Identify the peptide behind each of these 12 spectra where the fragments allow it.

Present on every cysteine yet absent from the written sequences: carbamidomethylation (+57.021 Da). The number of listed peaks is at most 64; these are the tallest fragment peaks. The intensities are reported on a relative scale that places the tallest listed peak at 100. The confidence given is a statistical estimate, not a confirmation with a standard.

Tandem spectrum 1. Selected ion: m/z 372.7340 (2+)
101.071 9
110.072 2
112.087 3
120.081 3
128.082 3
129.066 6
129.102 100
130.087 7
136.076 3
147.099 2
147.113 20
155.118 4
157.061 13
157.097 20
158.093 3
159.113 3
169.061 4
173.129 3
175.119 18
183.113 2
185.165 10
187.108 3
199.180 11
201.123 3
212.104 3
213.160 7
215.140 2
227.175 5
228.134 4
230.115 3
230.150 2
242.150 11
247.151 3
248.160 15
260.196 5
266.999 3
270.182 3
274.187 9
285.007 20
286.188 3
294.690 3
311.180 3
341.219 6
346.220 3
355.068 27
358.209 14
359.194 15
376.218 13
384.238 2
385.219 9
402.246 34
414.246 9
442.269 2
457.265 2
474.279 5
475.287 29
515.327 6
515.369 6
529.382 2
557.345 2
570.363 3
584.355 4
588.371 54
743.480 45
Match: GVLVQTK (95%)
Peak identities: y1 147.113, y2 248.160, y3 376.218, y4 475.287, y5 588.371, y5++ 294.690, b2 157.097, b3 270.182, y1-NH3 130.087, y2-H2O 230.150, y3-H2O 358.209, y3-NH3 359.194, y5-H2O 570.363, a2 129.102, internal-VL-CO 185.165, internal-QT-H2O 212.104, internal-VL 213.160, internal-VQ 228.134, internal-QT 230.115, internal-LVQ 341.219, internal-LVQT 442.269, Imm-Q 101.071

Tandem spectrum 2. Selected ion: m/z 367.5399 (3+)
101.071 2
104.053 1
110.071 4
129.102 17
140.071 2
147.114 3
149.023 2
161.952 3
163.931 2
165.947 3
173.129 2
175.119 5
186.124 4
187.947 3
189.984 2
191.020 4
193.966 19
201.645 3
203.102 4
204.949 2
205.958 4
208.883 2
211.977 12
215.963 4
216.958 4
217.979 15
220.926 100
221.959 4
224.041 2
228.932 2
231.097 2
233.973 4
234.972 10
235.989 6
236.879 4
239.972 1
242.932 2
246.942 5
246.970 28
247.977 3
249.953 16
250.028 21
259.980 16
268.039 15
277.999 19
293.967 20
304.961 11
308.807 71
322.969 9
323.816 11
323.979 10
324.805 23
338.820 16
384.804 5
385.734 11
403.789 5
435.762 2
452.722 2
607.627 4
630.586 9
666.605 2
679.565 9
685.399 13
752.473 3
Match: TEGKPADVKR (90%)
Peak identities: y1 175.119, y3++ 201.645, y6 685.399, y8++ 435.762, b2 231.097, a2 203.102

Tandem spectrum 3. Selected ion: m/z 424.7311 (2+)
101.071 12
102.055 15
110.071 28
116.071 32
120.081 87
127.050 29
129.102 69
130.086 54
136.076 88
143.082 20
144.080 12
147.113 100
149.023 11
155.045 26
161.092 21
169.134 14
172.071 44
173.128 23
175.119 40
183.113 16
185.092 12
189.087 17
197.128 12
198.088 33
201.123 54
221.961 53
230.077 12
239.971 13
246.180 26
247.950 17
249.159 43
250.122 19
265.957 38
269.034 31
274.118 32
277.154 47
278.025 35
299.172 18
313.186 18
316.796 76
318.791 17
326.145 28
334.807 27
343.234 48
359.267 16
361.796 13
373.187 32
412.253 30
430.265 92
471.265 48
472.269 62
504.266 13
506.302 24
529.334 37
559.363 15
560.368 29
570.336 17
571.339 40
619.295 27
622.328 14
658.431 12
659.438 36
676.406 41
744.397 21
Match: NDIM(ox)LVK (90%)
Peak identities: y1 147.113, y2 246.180, y3 359.267, y4 506.302, b2 230.077, y1-H2O 129.102, y1-NH3 130.086

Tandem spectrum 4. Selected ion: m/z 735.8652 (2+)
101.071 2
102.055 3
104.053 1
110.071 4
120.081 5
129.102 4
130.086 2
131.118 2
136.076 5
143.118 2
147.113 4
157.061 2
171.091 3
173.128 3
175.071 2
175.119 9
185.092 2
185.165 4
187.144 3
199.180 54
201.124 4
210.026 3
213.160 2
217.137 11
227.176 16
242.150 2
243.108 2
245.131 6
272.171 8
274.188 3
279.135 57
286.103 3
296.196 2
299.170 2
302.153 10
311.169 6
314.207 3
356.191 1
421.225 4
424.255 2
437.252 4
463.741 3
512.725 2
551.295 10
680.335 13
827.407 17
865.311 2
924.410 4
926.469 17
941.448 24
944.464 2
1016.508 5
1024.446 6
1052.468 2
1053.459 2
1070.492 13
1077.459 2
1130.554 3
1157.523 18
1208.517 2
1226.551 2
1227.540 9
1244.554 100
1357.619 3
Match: LISSENFENYVR (99%)
Peak identities: y1 175.119, y2 274.188, y3 437.252, y4 551.295, y5 680.335, y6 827.407, y7 941.448, y8 1070.492, y9 1157.523, y10 1244.554, b2 227.176, b3 314.207, y8-NH3 1053.459, y10-H2O 1226.551, b3-H2O 296.196, a2 199.180, internal-SS-H2O 157.061, internal-IS-CO 173.128, internal-SS 175.071, internal-IS 201.124, Imm-E 102.055, Imm-F 120.081, Imm-Y 136.076

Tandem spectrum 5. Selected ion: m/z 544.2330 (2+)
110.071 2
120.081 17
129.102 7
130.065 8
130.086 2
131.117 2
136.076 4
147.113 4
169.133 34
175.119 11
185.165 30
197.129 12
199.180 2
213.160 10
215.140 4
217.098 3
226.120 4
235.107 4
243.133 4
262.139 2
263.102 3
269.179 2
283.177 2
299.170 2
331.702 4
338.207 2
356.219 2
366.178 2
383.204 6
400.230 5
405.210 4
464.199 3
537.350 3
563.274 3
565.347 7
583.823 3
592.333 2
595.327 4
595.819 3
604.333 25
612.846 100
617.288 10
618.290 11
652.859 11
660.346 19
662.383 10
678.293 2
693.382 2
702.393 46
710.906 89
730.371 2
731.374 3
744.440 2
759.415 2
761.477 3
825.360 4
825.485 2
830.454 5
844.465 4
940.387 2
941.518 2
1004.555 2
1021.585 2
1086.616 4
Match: FDFDVSDDK (90%)
Peak identities: y1 147.113, y2 262.139, y4 464.199, y6 678.293, y7 825.360, y8 940.387, b2 263.102, y1-H2O 129.102, y1-NH3 130.086, a2 235.107, Imm-F 120.081

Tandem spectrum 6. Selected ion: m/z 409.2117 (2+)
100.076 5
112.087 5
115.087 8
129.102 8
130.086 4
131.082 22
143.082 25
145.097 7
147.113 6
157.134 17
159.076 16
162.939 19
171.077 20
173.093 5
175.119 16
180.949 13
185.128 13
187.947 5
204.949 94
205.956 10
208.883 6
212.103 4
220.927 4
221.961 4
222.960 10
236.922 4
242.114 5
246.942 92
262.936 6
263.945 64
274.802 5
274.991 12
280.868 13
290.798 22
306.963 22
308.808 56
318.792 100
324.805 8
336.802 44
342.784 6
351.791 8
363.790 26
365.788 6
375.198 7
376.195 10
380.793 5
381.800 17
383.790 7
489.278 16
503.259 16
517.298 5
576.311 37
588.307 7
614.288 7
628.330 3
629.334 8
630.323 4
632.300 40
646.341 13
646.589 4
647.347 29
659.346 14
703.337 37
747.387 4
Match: ASASTPQR (90%)
Peak identities: y1 175.119, y5 588.307, y6 659.346, b2 159.076, b3-H2O 212.103, a2 131.082, Imm-R-NH3 112.087

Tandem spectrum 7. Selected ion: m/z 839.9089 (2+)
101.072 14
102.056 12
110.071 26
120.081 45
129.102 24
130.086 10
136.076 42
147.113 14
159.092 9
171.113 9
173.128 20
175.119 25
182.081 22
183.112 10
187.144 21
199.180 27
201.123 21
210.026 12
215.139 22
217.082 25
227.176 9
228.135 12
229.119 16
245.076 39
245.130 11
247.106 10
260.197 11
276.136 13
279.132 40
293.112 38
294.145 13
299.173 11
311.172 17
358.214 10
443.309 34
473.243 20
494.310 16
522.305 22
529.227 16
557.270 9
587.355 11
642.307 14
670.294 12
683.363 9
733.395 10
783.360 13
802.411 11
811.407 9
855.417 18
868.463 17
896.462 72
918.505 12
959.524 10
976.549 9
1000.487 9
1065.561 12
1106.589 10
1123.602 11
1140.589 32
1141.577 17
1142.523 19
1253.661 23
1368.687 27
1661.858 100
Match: IISAHPNYPFLDEY (99%)
Peak identities: y1 182.081, y6 783.360, b2 227.176, b5 522.305, b7 733.395, b8 896.462, b10 1140.589, b11 1253.661, b12 1368.687, y2-H2O 293.112, a2 199.180, a5 494.310, a8 868.463, internal-PFL 358.214, internal-PFLD 473.243, Imm-E 102.056, Imm-H 110.071, Imm-F 120.081, Imm-Y 136.076

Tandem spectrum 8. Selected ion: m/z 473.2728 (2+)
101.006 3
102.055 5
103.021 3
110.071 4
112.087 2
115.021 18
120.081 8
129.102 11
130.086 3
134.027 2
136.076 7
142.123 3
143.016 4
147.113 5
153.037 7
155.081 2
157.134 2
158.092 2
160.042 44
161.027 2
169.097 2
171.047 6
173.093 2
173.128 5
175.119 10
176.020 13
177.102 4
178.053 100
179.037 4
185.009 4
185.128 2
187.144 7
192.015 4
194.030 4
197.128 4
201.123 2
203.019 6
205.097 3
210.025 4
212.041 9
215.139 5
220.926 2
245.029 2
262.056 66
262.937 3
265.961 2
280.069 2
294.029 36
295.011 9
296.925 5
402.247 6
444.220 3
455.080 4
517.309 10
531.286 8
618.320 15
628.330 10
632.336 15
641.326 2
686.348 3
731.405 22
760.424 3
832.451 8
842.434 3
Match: ITVTEQVR (95%)
Peak identities: y1 175.119, y3 402.247, y4 531.286, y5 632.336, y6 731.405, y7 832.451, b2 215.139, y1-NH3 158.092, b2-H2O 197.128, a2 187.144, Imm-E 102.055, Imm-R-NH3 112.087

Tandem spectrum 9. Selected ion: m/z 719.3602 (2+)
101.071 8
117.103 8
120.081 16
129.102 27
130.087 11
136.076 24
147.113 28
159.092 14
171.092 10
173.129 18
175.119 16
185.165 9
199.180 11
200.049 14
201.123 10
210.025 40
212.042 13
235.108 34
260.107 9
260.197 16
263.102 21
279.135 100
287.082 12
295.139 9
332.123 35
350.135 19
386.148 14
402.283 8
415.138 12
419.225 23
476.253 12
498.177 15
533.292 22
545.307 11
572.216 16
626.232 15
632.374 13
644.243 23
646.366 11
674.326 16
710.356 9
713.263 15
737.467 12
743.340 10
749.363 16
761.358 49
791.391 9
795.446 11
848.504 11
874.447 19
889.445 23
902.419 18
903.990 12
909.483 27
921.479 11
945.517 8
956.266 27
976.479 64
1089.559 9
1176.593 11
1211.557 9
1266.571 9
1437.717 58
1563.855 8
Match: unassigned

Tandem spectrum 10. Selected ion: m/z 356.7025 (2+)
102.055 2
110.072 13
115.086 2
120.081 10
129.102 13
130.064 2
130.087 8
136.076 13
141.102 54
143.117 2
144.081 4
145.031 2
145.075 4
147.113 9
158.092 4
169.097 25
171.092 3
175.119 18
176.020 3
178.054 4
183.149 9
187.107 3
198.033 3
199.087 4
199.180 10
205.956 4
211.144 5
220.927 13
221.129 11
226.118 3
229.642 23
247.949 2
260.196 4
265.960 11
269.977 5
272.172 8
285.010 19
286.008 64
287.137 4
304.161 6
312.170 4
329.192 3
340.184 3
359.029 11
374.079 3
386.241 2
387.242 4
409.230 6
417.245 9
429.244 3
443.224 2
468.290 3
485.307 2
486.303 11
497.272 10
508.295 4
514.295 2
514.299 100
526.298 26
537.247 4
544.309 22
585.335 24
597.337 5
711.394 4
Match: unknown

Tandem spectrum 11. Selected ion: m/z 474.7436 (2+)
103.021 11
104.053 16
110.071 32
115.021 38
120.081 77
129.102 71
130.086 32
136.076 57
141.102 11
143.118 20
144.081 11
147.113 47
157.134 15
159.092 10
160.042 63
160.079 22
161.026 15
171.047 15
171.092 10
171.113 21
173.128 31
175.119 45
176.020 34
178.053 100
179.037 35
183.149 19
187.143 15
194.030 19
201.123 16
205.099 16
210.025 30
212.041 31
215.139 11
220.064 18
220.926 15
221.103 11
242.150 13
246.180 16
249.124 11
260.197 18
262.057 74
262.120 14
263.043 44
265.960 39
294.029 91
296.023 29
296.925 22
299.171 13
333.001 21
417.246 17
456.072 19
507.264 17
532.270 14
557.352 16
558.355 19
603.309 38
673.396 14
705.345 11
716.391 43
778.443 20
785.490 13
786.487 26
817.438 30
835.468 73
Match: MTLADIER (90%)
Peak identities: y1 175.119, y3 417.246, y4 532.270, y5 603.309, y6 716.391, y7 817.438, a2 205.099, Imm-M 104.053

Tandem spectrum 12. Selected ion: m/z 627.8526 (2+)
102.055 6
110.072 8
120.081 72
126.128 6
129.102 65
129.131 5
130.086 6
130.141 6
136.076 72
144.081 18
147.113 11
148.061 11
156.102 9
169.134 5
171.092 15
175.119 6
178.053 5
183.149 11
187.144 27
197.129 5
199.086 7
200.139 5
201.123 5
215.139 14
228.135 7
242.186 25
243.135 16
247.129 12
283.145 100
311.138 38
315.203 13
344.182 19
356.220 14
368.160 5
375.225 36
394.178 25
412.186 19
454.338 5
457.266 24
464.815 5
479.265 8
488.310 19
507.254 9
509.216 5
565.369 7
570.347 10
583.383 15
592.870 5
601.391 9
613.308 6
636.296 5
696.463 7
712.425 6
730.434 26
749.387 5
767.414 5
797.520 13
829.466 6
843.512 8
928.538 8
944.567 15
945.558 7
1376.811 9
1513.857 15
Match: no reliable match

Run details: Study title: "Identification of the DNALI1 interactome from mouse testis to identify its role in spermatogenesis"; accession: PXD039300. Species sampled: Mus musculus. The protease used was trypsin. Note that fragments of known charge are reported as if singly charged.